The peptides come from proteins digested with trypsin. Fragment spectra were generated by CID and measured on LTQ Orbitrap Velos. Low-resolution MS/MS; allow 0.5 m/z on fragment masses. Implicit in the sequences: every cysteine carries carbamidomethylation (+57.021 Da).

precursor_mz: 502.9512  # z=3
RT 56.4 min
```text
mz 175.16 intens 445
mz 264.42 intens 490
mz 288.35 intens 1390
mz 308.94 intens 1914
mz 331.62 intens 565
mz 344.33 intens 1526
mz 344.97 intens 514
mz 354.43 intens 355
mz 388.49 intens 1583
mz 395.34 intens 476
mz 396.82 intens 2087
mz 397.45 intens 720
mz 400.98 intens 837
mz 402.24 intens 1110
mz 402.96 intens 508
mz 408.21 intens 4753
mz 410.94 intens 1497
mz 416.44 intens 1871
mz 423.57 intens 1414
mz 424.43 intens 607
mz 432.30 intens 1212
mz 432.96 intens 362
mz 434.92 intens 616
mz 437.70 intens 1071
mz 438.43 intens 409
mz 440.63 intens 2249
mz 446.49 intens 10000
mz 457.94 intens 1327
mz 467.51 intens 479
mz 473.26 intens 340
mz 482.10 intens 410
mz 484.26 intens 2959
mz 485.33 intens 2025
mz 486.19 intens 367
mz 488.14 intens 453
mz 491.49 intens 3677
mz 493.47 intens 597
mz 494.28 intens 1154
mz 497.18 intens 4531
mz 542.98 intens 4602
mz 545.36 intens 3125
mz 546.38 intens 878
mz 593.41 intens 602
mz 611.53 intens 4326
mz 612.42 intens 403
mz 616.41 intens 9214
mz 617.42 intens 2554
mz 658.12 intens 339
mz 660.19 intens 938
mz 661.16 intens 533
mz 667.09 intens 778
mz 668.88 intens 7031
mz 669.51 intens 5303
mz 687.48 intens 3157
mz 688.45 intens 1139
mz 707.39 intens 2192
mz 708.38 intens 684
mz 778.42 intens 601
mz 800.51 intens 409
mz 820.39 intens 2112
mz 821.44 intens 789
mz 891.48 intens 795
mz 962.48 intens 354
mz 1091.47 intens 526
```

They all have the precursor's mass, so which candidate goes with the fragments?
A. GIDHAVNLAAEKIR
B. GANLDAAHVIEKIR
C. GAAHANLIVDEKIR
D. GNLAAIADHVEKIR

Answer: A
b and y ions with a match: 27 for A, 10 for B, 13 for C and 13 for D.

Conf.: 99%
Interpreted peaks:
| m/z | ion |
|---|---|
| 446.49 | b(9)++ or y(12)+++ |
| 616.41 | y(5) |
| 668.88 | y(12)++ |
| 408.21 | y(11)+++ |
| 542.98 | y(10)++ |
| 497.18 | precursor-H2O+++ |
| 611.53 | y(11)++ |
| 687.48 | y(6) |
| 545.36 | y(4) |
| 484.26 | y(13)+++ |
| 617.42 | y(5) M+1 |
| 707.39 | b(7) |
| 820.39 | b(8) |
| 308.94 | y(5)++ |
| 416.44 | y(3) |
| 344.33 | y(6)++ |
| 410.94 | b(8)++ |
| 288.35 | y(2) |
| 457.94 | y(8)++ |
| 494.28 | b(5) |
| 688.45 | y(6) M+1 |
| 437.70 | b(9)-H2O++ or b(9)-NH3++ |
| 400.98 | y(7)++ |
| 891.48 | b(9) |
| 821.44 | b(8) M+1 |
| 667.09 | b(13)++ |
| 708.38 | b(7) M+1 |
| 593.41 | b(6) |
| 1091.47 | b(11) |
| 175.16 | y(1) |
| 482.10 | b(10)++ |
| 800.51 | y(7) |
| 354.43 | b(7)++ |
| 962.48 | b(10) |